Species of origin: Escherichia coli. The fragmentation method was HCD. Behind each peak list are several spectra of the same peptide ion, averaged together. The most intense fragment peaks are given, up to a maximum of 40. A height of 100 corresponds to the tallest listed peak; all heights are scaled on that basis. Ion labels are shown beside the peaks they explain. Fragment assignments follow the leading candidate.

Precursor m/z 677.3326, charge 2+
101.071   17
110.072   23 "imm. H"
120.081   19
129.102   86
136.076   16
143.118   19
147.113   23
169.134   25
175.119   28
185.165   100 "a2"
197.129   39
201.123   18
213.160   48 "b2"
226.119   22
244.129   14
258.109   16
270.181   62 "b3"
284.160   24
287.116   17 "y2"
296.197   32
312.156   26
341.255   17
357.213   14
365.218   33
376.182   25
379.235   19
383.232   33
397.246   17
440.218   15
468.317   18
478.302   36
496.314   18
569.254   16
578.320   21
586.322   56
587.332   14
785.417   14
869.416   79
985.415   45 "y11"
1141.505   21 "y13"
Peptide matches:
1) VIGVGGGGGNAVEHM (90%)
Modified residues: none
Calculated mass: 1352.6507 Da
Intensity explained: 27%
Residues whose order the peaks leave open: V1-I2, G5-E13, H14-M15